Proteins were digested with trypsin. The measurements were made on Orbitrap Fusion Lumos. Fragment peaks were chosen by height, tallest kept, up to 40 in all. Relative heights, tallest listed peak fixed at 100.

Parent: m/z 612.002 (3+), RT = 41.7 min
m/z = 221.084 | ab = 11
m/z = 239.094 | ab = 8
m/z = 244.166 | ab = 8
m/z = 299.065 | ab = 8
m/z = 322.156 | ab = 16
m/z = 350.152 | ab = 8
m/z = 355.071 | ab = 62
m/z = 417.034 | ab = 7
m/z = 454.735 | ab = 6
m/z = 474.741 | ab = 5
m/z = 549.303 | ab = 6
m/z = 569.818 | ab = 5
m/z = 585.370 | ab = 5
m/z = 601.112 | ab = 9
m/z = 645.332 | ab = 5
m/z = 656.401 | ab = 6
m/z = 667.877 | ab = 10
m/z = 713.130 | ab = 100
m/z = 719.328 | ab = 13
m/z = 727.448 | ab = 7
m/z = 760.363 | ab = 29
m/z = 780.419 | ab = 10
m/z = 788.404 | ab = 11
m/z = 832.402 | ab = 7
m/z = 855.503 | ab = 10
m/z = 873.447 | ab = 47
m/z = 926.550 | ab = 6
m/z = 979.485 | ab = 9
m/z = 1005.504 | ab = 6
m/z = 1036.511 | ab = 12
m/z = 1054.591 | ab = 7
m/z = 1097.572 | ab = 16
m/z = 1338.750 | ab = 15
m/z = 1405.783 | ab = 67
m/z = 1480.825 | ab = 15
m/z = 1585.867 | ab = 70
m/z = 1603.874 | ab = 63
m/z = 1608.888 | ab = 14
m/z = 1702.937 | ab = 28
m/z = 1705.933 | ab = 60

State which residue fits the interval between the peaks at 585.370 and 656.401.
Delta = 71.031; match: alanine (A) (residue mass 71.037).

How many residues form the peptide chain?
Its length is 24 residues.

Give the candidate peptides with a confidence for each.
GAPGAAAAAAAGAAGAAAAAAKPK (confidence 99%)

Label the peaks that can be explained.
244.166 y_2; 585.370 y_6; 656.401 y_7; 727.448 y_8; 855.503 y_10; 926.550 y_11; 979.485 b_14; 1036.511 b_15; 1054.591 y_13; 1338.750 y_17; 1480.825 y_19; 1608.888 y_21; 1705.933 y_22

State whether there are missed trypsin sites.
The peptide contains none.

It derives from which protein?
Protein 4.1 homolog (cora, Q9V8R9), residues 755 to 778.

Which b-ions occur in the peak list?
b14 and b15.